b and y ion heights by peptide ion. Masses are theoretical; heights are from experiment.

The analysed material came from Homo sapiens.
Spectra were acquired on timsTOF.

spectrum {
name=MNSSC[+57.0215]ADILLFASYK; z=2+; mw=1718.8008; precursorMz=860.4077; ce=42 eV
(246.091 17) <b2>
(310.176 26) <y2>
(333.123 3) <b3>
(397.208 17) <y3>
(420.155 21) <b4>
(468.245 29) <y4>
(615.314 100) <y5>
(651.223 27) <b6>
(728.398 37) <y6>
(766.249 9) <b7>
(841.482 17) <y7>
(954.566 21) <y8>
(1069.593 12) <y9>
(1140.630 3) <y10>
(1300.661 11) <y11>
(1323.607 13) <b12>
(1474.725 7) <y13>
}

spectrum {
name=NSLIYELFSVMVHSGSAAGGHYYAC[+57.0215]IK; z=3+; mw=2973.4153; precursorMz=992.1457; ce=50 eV
(315.166 29) <b3>
(428.250 43) <b4>
(491.265 29) <y4>
(506.239 22) <y8^2>
(591.314 31) <b5>
(839.419 39) <b15^2>
(997.964 100) <y19^2>
(1071.498 39) <y20^2>
(1128.040 58) <y21^2>
(1192.562 32) <y22^2>
(1210.567 42) <y11>
(1677.780 14) <y16>
(1677.830 12) <b15>
}

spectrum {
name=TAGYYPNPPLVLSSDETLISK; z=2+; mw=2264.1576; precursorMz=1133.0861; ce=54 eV
(393.177 83) <b4>
(556.240 100) <b5>
(561.361 99) <y5>
(653.293 59) <b6>
(690.403 57) <y6>
(767.336 64) <b7>
(805.430 12) <y7>
(864.389 63) <b8>
(979.494 29) <y9>
(1092.578 54) <y10>
(1191.647 69) <y11>
(1401.784 44) <y13>
(1498.836 24) <y14>
}

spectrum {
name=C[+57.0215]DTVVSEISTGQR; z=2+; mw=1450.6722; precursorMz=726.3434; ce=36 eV
(276.065 39) <b2>
(377.113 60) <b3>
(476.181 23) <b4>
(548.279 70) <y5>
(575.249 39) <b5>
(661.363 47) <y6>
(662.281 56) <b6>
(790.405 60) <y7>
(791.324 37) <b7>
(877.437 100) <y8>
(976.506 41) <y9>
}

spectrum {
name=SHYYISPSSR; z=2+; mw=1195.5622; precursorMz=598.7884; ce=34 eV
(225.098 100) <b2>
(388.162 51) <b3>
(533.268 45) <y5>
(551.225 80) <b4>
(646.352 8) <y6>
(664.309 43) <b5>
(809.415 59) <y7>
(972.479 38) <y8>
}

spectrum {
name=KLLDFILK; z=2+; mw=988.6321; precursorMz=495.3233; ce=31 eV
(260.197 33) <y2>
(355.270 38) <b3>
(373.281 36) <y3>
(470.297 20) <b4>
(520.349 40) <y4>
(617.366 100) <b5>
(635.376 21) <y5>
(730.450 26) <b6>
(748.460 37) <y6>
(843.534 22) <b7>
(861.544 47) <y7>
}

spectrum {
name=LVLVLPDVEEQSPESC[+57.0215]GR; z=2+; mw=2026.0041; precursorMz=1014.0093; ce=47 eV
(326.244 100) <b3>
(392.171 43) <y3>
(425.312 68) <b4>
(538.396 85) <b5>
(608.246 20) <y5>
(705.298 38) <y6>
(750.476 39) <b7>
(792.331 39) <y7>
(849.544 27) <b8>
(920.389 53) <y8>
(1049.432 53) <y9>
(1178.474 29) <y10>
(1489.622 14) <y13>
}

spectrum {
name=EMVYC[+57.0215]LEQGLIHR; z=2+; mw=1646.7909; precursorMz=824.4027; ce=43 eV
(261.090 90) <b2>
(425.262 43) <y3>
(538.346 78) <y4>
(595.367 94) <y5>
(723.426 67) <y6>
(796.337 83) <b6>
(852.469 66) <y7>
(965.553 50) <y8>
(1125.583 18) <y9>
(1288.647 100) <y10>
(1518.756 40) <y12>
}

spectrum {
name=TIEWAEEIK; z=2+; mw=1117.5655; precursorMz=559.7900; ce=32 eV
(215.139 63) <b2>
(344.182 22) <b3>
(518.282 60) <y4>
(530.261 70) <b4>
(589.319 67) <y5>
(601.298 100) <b5>
(730.341 43) <b6>
(775.398 9) <y6>
(904.441 54) <y7>
}

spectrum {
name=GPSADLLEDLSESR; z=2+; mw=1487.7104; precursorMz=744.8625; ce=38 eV
(242.114 33) <b3>
(262.151 74) <y2>
(313.151 44) <b4>
(391.194 49) <y3>
(428.178 76) <b5>
(478.226 51) <y4>
(541.262 50) <b6>
(591.310 45) <y5>
(654.346 51) <b7>
(706.337 84) <y6>
(783.388 29) <b8>
(835.379 60) <y7>
(898.415 28) <b9>
(948.463 100) <y8>
(1011.499 22) <b10>
(1061.547 44) <y9>
(1098.531 49) <b11>
(1176.574 41) <y10>
(1247.611 30) <y11>
(1334.643 22) <y12>
}

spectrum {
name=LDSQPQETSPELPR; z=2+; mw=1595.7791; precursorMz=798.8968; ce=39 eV
(272.172 45) <y2>
(611.351 16) <y5>
(669.320 25) <b6>
(698.383 12) <y6>
(798.363 81) <b7>
(799.431 100) <y7>
(928.473 31) <y8>
(1056.532 5) <y9>
(1153.585 56) <y10>
}

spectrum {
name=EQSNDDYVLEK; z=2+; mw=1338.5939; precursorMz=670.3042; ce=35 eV
(276.155 67) <y2>
(389.239 81) <y3>
(459.183 100) <b4>
(488.308 47) <y4>
(766.398 80) <y6>
(881.425 35) <y7>
(951.369 60) <b8>
(995.468 41) <y8>
(1064.453 55) <b9>
(1082.500 8) <y9>
}

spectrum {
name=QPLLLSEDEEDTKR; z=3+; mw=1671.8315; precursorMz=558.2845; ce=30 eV
(339.203 47) <b3>
(389.190 72) <y6^2>
(404.262 56) <y3>
(511.225 30) <y8^2>
(519.289 24) <y4>
(554.741 100) <y9^2>
(611.283 41) <y10^2>
(648.331 67) <y5>
(652.403 14) <b6>
(667.825 50) <y11^2>
(777.374 58) <y6>
(892.401 29) <y7>
(1021.443 22) <y8>
(1108.475 25) <y9>
(1221.559 41) <y10>
}